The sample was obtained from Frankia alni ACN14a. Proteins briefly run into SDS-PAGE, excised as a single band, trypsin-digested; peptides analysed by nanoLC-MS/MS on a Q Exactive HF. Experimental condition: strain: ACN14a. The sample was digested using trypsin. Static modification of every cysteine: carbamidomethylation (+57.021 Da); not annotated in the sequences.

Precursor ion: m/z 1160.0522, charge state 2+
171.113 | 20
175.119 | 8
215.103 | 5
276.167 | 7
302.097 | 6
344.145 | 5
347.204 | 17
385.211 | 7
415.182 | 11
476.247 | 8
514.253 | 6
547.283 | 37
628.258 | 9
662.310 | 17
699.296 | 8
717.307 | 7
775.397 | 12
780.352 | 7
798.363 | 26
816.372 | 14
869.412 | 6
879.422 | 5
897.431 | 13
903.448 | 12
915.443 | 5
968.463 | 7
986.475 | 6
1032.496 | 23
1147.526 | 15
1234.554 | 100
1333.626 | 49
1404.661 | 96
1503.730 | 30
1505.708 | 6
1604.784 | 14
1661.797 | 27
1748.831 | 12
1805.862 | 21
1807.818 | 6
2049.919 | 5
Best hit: AVVDEGSGTVAVSDEQLDAEATR
Probability correct: 0.99
PTMs: none
Elemental formula: C94H155N27O41
Monoisotopic mass: 2318.0874 Da
Error: +1.1 ppm
Backbone bonds with an ion: 21 of 22
Protein match: Leucine--tRNA ligase (leuS, Q0RCJ1)
Measured neutral mass: 2318.090 Da
Residues the ladder does not order: A1-V2
Peaks accounted for:
171.113 | 20 b2
175.119 | 8 y1
215.103 | 5 internal-VD
276.167 | 7 y2
302.097 | 6 internal-DEG
344.145 | 5 internal-VDE
347.204 | 17 y3
385.211 | 7 b4
415.182 | 11 none
476.247 | 8 y4
514.253 | 6 b5
547.283 | 37 y5
628.258 | 9 none
662.310 | 17 y6
699.296 | 8 none
717.307 | 7 none
775.397 | 12 y7
780.352 | 7 none
798.363 | 26 b9-H2O
816.372 | 14 b9
869.412 | 6 none
879.422 | 5 none
897.431 | 13 b10-H2O
903.448 | 12 y8
915.443 | 5 b10
968.463 | 7 b11-H2O
986.475 | 6 b11
1032.496 | 23 y9
1147.526 | 15 y10
1234.554 | 100 y11
1333.626 | 49 y12
1404.661 | 96 y13
1503.730 | 30 y14
1505.708 | 6 none
1604.784 | 14 y15
1661.797 | 27 y16
1748.831 | 12 y17
1805.862 | 21 y18
1807.818 | 6 none
2049.919 | 5 y20